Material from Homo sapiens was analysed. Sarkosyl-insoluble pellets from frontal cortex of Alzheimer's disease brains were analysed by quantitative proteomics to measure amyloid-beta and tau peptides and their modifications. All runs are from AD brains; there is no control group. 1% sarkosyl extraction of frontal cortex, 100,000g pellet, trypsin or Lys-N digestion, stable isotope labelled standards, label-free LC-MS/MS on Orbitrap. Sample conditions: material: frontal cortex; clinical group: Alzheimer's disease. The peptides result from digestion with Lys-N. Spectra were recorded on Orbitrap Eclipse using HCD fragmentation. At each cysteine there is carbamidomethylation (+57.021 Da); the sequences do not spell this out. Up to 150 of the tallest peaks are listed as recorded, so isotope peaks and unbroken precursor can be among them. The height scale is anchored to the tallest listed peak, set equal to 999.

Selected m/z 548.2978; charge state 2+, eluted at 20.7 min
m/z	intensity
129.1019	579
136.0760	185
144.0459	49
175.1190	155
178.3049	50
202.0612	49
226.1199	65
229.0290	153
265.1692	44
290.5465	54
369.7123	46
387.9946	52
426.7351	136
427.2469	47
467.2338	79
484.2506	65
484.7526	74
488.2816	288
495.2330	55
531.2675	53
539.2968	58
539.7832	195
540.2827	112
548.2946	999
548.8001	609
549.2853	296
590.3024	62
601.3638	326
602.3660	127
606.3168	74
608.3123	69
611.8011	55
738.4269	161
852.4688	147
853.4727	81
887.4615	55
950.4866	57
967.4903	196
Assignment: KDNHLAIER, probability 0.99
Modifications: none; Precursor mass error: -2.0 ppm; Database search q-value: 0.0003; From protein: Band 4.1-like protein 1 (EPB41L1, Q9H4G0); Residues: 595-603; Organism: Homo sapiens; Measured neutral mass: 1094.581 Da
Peak identities:
m/z 175.12: y1
m/z 226.12: b2-H2O
m/z 369.71: y6++
m/z 426.74: y7++
m/z 467.23: a4
m/z 484.25: y8++
m/z 484.75: y8++ isotope
m/z 488.28: y4
m/z 495.23: b4
m/z 539.30: parent-H2O++
m/z 539.78: parent-NH3++
m/z 540.28: parent-NH3++ isotope
m/z 548.29: parent++
m/z 548.80: parent++ isotope
m/z 590.30: b5-H2O
m/z 601.36: y5
m/z 602.37: y5 isotope
m/z 608.31: b5
m/z 738.43: y6
m/z 852.47: y7
m/z 853.47: y7 isotope
m/z 967.49: y8